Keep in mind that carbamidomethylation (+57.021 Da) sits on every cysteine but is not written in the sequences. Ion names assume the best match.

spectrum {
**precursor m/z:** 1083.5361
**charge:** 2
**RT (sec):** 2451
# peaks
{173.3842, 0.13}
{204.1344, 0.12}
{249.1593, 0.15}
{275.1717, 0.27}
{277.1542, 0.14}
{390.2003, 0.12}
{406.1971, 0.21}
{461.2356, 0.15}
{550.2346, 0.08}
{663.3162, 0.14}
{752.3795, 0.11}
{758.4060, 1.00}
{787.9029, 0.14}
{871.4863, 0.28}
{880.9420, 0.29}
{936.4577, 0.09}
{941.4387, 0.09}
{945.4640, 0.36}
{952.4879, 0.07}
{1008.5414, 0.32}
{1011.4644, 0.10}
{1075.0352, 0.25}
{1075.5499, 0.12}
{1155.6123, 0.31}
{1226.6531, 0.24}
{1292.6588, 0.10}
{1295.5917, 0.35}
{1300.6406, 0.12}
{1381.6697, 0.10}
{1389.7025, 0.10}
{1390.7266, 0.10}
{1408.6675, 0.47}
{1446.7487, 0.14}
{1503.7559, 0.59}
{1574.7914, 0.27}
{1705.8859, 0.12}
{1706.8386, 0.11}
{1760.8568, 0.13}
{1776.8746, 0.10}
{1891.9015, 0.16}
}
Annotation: y2 at 204.1344; y3 at 275.1717; y4 at 390.2003; y5 at 461.2356; y8 at 758.4060; y9 at 871.4863; y10 at 1008.5414; y11 at 1155.6123; y12 at 1226.6531; y13 at 1389.7025; y14 at 1446.7487; y15 at 1503.7559; y15^2+ at 752.3795; y16 at 1574.7914; y16^2+ at 787.9029; y17 at 1760.8568; y17^2+ at 880.9420; y18^2+ at 945.4640; b2 at 277.1542; b3 at 406.1971; b5 at 663.3162; b9 at 1011.4644; b11 at 1295.5917; b12 at 1408.6675; b16 at 1776.8746; b17 at 1891.9015; y18-H2O^2+ at 936.4577; a2 at 249.1593; parent-NH3^2+ at 1075.0352
Proposed peptides: {"LYEWAGGYAFHLPTVADAGK": 0.99}
Calculated monoisotopic mass: 2165.0582 Da
Error: -0.3 ppm
Share of listed intensity explained: 86%
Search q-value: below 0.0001
Protein match: Uncharacterized protein (FEAC_09450, A0A0D8FVC6)
Residues: 650-669
Species: Ferrimicrobium acidiphilum
Observed mass: 2165.058 Da

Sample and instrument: Sampled organism(s): Ferrimicrobium acidiphilum DSM 19497. The sample: strain: DSM 19497; material: cells. Cleaved with trypsin. Fragmentation by HCD; spectra measured on Orbitrap Fusion.